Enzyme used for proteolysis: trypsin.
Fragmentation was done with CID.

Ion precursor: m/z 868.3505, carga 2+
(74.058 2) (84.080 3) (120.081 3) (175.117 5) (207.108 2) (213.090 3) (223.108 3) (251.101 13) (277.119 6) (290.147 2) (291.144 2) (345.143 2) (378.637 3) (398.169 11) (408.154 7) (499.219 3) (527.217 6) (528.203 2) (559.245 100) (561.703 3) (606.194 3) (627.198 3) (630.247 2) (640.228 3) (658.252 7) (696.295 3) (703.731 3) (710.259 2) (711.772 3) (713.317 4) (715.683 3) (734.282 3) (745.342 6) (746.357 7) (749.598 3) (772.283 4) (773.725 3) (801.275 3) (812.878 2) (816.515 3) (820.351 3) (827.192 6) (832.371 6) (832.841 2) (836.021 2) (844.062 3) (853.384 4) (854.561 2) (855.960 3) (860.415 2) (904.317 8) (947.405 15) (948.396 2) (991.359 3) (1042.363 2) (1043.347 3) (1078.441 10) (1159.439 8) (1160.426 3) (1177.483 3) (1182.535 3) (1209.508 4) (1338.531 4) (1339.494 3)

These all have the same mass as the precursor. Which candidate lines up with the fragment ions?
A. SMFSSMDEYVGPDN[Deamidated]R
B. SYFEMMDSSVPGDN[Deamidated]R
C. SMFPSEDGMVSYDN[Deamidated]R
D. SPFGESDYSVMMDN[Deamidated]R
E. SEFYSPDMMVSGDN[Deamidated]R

Choice B, SYFEMMDSSVPGDN[Deamidated]R. Matched b and y ions: 3 for A, 15 for B, 2 for C, 2 for D and 4 for E.

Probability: 99%
Marked peaks: imm. F 120.081 | y1+ 175.117 | a2+ 223.108 | b2+ 251.101 | FE internal 277.119 | y2+ 290.147 | b3+ 398.169 | a4+ 499.219 | b4+ 527.217 | y5+ 559.245 | b5+ 658.252 | y7+ 745.342 | y8+ 832.371 | b7+ 904.317 | y9+ 947.405 | b8+ 991.359 | y10+ 1078.441 | b10-H2O+ 1159.439 | y11+ 1209.508 | y12+ 1338.531